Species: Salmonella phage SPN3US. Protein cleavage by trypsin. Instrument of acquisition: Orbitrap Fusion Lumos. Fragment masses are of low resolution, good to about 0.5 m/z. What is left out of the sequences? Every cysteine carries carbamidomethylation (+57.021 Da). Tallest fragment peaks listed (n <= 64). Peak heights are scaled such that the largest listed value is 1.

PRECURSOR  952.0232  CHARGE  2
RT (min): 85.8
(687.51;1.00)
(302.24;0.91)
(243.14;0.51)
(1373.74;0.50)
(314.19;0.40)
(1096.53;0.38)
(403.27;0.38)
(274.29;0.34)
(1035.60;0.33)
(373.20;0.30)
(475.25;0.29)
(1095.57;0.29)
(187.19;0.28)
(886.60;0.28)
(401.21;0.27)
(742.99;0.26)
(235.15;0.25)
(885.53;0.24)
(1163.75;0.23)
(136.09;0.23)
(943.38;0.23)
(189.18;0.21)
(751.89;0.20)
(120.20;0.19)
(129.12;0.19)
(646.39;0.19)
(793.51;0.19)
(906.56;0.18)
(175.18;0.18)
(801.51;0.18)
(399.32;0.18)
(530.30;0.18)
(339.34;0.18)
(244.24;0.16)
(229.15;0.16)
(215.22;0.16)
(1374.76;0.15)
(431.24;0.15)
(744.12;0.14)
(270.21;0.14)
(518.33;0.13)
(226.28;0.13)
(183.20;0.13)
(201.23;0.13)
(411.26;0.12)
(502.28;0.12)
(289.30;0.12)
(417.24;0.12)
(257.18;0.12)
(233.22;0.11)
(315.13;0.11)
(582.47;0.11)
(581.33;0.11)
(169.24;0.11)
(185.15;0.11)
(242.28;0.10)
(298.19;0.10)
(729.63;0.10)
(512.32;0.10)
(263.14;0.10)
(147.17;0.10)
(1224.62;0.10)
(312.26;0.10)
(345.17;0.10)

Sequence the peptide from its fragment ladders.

The precursor m/z of 952.0232 at charge 2+ translates to a neutral mass of 1902.032 Da.

y ions: C-terminus first, starting mass water plus a proton (19.018):
y1 175.18: +156.16 = R
y2 274.29: +99.11 = V
y3 403.27: +128.98 = E
y4 518.33: +115.06 = D
y5 646.39: +128.06 = K/Q
y6 793.51: +147.12 = F
y7 906.56: +113.05 = L/I
y8 1035.60: +129.04 = E
y9 1163.75: +128.15 = K/Q
y11 1373.74: +209.99 = a gap, perhaps L/I + P
Difference between MH+ and the last y ion: 529.30 = an unresolved gap

b series, reading in from the N-terminus, initial value a proton (1.007):
b2 189.18: +188.17 = a gap, perhaps G + M, or S + T
b3 302.24: +113.06 = L/I
b4 401.21: +98.97 = V
b5 530.30: +129.09 = E

Sequence with mass gaps: [188.17 Da]LVE[209.99 Da](K/Q)ELF(K/Q)DEVR. Each L may be isoleucine.

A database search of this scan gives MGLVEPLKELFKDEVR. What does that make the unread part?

- MG: calculated 188.062, observed 188.17
- PL: calculated 210.137, observed 209.99
Total: 1902.028 Da calculated, 1902.032 Da from the precursor.

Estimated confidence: 99%
Peak identities:
175.18 y1
274.29 y2
403.27 y3
518.33 y4
646.39 y5
793.51 y6
906.56 y7
1035.60 y8
1163.75 y9
582.47 y9++
1373.74 y11
687.51 y11++
751.89 y12++
801.51 y13++
886.60 y15++
189.18 b2
302.24 b3
401.21 b4
530.30 b5
257.18 y2-NH3
512.32 b5-H2O
373.20 a4
502.28 a5
120.20 immonium F
1374.76 y11 iso1